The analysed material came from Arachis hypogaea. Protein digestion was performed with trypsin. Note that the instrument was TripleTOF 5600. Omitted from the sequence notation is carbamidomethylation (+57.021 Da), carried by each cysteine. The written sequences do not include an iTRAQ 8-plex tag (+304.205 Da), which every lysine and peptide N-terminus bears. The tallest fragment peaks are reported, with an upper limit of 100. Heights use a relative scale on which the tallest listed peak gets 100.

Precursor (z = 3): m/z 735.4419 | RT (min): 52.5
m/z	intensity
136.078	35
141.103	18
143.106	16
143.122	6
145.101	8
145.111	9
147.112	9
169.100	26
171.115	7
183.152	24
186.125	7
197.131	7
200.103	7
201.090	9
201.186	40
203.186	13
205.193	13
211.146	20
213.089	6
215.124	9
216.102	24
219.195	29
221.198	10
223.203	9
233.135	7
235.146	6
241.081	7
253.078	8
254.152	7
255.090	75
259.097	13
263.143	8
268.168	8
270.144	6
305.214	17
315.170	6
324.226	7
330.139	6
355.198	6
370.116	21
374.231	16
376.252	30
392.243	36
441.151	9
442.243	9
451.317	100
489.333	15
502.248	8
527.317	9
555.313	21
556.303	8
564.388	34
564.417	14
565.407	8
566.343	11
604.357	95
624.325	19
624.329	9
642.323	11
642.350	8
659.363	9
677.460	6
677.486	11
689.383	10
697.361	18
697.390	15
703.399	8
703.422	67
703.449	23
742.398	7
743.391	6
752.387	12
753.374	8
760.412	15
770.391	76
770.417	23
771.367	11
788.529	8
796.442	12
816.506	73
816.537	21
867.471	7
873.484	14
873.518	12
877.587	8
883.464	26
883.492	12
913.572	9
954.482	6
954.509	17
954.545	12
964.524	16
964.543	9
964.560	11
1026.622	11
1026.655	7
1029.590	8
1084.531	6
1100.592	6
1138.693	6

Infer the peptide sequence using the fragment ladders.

The precursor appears at m/z 735.4419 with charge 3+; its neutral mass is 2203.304 Da.

From the C-terminus, the y series, with water plus one proton (19.018) as its origin:
y1 451.317: +432.299 = K(+304.21)
y2 566.343: +115.026 = D
y3 697.390: +131.047 = M
y4 796.442: +99.052 = V
y6 964.543: +168.101 = tentatively A + P, order unknown
From the last y ion to the whole peptide (MH+): 1239.77 = an unresolved gap

The b-ion series, read from the N-terminus, with a start of 1.007 (one proton):
b1 376.252: +375.245 = A with the terminal +304.21
b2 489.333: +113.081 = L/I
b3 604.357: +115.024 = D
b4 703.422: +99.065 = V
b5 816.506: +113.084 = L/I
b6 913.572: +97.066 = P
b7 1026.655: +113.083 = L/I

b 1026.655 plus y 964.543 differs from the neutral mass plus two protons by 214.12 = tentatively L/I + T, order unknown

These singly charged ions give only part of the sequence: ALDVLPL[gap 214.12][gap 168.101]VMDK. Leu and Ile weigh the same, so both are written L.

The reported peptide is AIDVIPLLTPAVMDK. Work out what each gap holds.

214.12: LT, 214.132 by calculation
168.101: PA, 168.090 by calculation
Its calculated mass is 2203.311 Da, and the precursor gives 2203.304.

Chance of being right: 99%
Labelled peaks:
- internal-TPA, 270.144
- whole tag, 305.214
- internal-IPL, 324.226
- b1, 376.252
- y1, 451.317
- b2, 489.333
- y2, 566.343
- b3, 604.357
- y3, 697.390
- b4, 703.422
- y4, 796.442
- b5, 816.506
- b6, 913.572
- y6, 964.543
- b7, 1026.655